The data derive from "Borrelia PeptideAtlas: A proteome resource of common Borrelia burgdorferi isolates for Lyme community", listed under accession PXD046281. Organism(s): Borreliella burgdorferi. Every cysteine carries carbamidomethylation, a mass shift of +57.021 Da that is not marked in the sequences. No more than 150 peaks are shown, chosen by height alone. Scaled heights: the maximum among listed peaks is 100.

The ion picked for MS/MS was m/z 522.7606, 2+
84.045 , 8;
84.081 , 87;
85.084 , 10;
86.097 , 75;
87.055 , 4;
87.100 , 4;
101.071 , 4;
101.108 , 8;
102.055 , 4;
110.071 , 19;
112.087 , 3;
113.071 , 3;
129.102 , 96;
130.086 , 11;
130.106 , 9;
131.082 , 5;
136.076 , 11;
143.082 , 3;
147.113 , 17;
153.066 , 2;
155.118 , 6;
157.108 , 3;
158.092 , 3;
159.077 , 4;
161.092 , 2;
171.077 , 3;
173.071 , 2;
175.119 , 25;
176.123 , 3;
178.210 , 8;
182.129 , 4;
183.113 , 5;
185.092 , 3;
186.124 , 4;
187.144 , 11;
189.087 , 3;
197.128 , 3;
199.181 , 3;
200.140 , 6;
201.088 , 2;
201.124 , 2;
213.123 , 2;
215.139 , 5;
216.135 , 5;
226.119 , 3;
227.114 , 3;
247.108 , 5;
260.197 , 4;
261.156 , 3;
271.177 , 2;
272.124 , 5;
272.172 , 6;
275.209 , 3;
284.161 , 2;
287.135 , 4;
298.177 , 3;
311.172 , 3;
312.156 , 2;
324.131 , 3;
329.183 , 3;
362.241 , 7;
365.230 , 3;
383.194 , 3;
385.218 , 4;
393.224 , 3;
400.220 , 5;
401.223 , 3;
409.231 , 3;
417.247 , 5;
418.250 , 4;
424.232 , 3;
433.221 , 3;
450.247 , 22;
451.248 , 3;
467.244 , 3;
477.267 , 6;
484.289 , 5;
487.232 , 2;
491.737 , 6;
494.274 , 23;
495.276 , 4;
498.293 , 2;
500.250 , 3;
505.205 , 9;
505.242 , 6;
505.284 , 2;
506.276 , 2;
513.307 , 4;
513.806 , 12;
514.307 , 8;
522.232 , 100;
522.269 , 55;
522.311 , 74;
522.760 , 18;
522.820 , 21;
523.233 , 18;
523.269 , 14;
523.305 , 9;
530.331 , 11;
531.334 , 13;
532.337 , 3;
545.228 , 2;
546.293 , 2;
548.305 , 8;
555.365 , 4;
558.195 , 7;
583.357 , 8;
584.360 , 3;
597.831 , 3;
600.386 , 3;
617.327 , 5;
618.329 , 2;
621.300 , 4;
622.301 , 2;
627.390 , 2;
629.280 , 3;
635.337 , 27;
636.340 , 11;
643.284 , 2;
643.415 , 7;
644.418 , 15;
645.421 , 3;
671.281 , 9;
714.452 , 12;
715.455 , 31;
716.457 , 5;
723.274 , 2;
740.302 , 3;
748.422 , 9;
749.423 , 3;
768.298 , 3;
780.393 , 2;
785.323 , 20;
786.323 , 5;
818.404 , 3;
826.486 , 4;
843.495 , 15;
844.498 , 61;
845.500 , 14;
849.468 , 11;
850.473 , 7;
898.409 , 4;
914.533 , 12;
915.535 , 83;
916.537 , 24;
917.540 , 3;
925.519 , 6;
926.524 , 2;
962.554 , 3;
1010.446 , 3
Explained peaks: no ion series assigned
Shortlist: no confident match
Precursor neutral mass: 1043.507 Da